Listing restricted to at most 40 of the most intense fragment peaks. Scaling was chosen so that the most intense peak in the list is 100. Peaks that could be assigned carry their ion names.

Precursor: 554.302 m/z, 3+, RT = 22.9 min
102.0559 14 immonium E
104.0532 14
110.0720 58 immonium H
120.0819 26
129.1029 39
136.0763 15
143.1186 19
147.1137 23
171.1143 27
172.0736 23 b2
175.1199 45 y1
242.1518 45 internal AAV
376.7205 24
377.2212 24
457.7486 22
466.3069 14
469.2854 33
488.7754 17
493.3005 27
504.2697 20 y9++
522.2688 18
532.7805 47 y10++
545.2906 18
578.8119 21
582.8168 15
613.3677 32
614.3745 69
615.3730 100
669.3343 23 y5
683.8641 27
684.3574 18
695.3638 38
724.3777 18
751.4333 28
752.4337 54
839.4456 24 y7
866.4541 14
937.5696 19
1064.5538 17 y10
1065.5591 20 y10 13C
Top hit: GNNVLVGPAAVEHLDR (probable)
PTMs: none; Molecular formula: C71H117N23O23; Calculated monoisotopic mass: 1659.8693 Da; Backbone bonds with an ion: 6 of 15; Order not fixed by the main ion series: G1-N2, N3-V6, P8-A9, A10-V11, E12-D15

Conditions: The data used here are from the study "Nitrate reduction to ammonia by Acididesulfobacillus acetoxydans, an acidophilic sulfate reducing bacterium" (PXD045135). Sample from Acididesulfobacillus acetoxydans. Sample conditions: strain: DSM 29876; material: cells; medium: anoxic basal medium with glycerol and yeast extract; time: mid-exponential phase; treatment: nitrate as electron acceptor (20 mM nitrate). Proteins were proteolysed with trypsin. Instrument: Orbitrap Exploris 480 (fragmentation by HCD).